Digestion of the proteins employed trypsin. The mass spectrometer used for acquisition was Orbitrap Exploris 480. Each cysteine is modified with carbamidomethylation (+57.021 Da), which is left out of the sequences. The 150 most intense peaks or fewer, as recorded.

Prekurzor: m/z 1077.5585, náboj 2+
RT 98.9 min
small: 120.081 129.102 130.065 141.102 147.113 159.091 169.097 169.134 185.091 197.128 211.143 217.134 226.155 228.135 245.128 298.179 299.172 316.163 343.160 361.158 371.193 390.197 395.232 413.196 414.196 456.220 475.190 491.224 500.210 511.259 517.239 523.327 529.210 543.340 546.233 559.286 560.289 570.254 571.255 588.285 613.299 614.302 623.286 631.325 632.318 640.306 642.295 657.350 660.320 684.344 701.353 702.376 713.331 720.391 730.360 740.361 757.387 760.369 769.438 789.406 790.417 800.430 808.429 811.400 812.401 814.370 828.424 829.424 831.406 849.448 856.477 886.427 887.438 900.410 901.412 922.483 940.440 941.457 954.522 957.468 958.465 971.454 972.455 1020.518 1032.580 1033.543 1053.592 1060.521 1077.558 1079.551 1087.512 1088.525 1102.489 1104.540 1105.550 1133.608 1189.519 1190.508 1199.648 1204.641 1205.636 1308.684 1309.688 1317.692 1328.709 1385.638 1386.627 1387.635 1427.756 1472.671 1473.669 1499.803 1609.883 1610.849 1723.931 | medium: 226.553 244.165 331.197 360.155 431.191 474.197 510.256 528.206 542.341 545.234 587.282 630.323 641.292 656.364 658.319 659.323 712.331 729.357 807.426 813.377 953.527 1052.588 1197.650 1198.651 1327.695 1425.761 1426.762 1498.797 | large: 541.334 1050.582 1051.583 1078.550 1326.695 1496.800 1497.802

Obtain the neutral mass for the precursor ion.
It is 2153.102 Da, since (m/z − 1.00728) × 2 gives that value.

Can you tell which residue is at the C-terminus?
Lysine, i.e. K.

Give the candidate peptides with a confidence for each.
1) APFDNIAVEFPPSIDPLSPK: 99%

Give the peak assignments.
imm F at 120.081 | y1-H2O at 129.102 | a2 at 141.102 | y1 at 147.113 | b2 at 169.097 | int(PS) at 185.091 | int(PL) at 211.143 | int(PF-CO) at 217.134 | y2-H2O at 226.155 | int(NI) at 228.135 | y2 at 244.165 | int(PF) at 245.128 | int(NIA) at 299.172 | b3 at 316.163 | y3 at 331.197 | int(DNI) at 343.160 | int(PFD) at 360.155 | int(PFD) iso1 at 361.158 | int(DNIA) at 414.196 | b4 at 431.191 | int(PFDN) at 474.197 | int(PPSID) at 510.256 | int(PPSID) iso1 at 511.259 | a5 at 517.239 | y5-H2O at 523.327 | b5-NH3 at 528.206 | b5-NH3 iso1 at 529.210 | y5 at 541.334 | y5 iso1 at 542.341 | y5 iso2 at 543.340 | b5 at 545.234 | b5 iso1 at 546.233 | int(PFDNI) at 587.282 | int(PFDNI) iso1 at 588.285 | a6 at 630.323 | a6 iso1 at 631.325 | b6-H2O at 640.306 | b6-NH3 at 641.292 | b6-NH3 iso1 at 642.295 | y6 at 656.364 | b6 at 658.319 | b6 iso1 at 659.323 | b7-NH3 at 712.331 | b7-NH3 iso1 at 713.331 | b7 at 729.357 | b7 iso1 at 730.360 | y7 at 769.438 | a8 at 800.430 | b8-NH3 at 811.400 | b8-NH3 iso1 at 812.401 | b8 at 828.424 | b8 iso1 at 829.424 | y8 at 856.477 | b9-NH3 at 940.440 | y9 at 953.527 | y9 iso1 at 954.522 | b9 at 957.468 | b9 iso1 at 958.465 | y10-H2O at 1032.580 | y10 at 1050.582 | y10 iso1 at 1051.583 | y10 iso2 at 1052.588 | y10 iso3 at 1053.592 | prec++ at 1077.558 | b10-NH3 at 1087.512 | b10-NH3 iso1 at 1088.525 | b10 at 1104.540 | b10 iso1 at 1105.550 | y11 at 1197.650 | y11 iso1 at 1198.651 | y11 iso2 at 1199.648 | y12-H2O at 1308.684 | y12-H2O iso1 at 1309.688 | y12 at 1326.695 | y12 iso1 at 1327.695 | y12 iso2 at 1328.709 | y13 at 1425.761 | y13 iso1 at 1426.762 | y13 iso2 at 1427.756 | y14 at 1496.800 | y14 iso1 at 1497.802 | y14 iso2 at 1498.797 | y14 iso3 at 1499.803 | y15 at 1609.883 | y16 at 1723.931
Looks chimeric with: KMIDTLFNGLAIEQWSPVSMASPYYNEK (3+, m/z 1078.19): y3 at 390.197 | y6 at 813.377 | b7 at 849.448 | y7 at 900.410 | b9 at 1020.518 | y9 at 1102.489 | b10 at 1133.608 | y10 at 1189.519 | b11 at 1204.641 | y12 at 1385.638 | y13 at 1472.671